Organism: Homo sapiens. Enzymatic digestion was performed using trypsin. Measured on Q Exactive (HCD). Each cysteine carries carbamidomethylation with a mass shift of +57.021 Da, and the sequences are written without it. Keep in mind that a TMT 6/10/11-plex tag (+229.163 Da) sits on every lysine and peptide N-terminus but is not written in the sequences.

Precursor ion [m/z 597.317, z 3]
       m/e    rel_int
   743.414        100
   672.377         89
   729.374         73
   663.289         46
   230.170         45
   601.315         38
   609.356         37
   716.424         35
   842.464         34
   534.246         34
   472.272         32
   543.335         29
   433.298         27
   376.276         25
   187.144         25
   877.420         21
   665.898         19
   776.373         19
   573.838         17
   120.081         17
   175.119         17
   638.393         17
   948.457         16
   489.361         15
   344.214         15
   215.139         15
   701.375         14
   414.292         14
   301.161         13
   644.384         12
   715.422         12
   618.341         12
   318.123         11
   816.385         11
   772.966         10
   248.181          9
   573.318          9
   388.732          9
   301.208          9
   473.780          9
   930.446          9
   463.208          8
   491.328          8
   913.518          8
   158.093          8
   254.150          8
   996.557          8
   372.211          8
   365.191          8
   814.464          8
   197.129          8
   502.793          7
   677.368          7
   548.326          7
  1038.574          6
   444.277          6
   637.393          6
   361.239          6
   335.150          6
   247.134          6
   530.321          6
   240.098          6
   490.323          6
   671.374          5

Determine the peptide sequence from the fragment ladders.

Precursor: m/z 597.317; charge: 3+; neutral mass: 1788.929 Da.

Stepping through the y ions from the C-terminus, beginning from water plus a proton (19.018):
y1 175.119: +156.101 = R
y2 335.150: +160.031 = C(+57.02)
y3 463.208: +128.058 = Q
y4 534.246: +71.038 = A
y5 663.289: +129.043 = E
y6 776.373: +113.084 = L/I
y7 877.420: +101.047 = T
y8 948.457: +71.037 = A
Last y -> MH+ (whole peptide): 841.48 = a stretch of undetermined residues

b-ion ladder, read starting at the N-terminus, from a single proton (1.007):
b1 301.208: +300.201 = A with the terminal +229.16
b2 414.292: +113.084 = L/I
b3 543.335: +129.043 = E
b4 672.377: +129.042 = E
b5 743.414: +71.037 = A
b7 913.518: +170.104 = perhaps A + V, or G + L/I (order unknown)

Given the precursor mass, the b ion at 743.414 and the y ion at 948.457 break bonds that are 99.07 apart: V

So the match is ALEEAVATLEAQCR, and its mass works out to 1788.924 Da. The steps do not tell L from I, so the letters chosen there are not shown by the ladders.

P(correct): 0.99
Annotated peaks: b5 743.414; b4 672.377; y5 663.289; tag ion 230.170; y4 534.246; b3 543.335; y7 877.420; y6 776.373; y1 175.119; y8 948.457; b2 414.292; a4 644.384; a5 715.422; y2-NH3 318.123; b1 301.208; y8-H2O 930.446; y3 463.208; b7 913.518; y1-NH3 158.093; b8-H2O 996.557; y2 335.150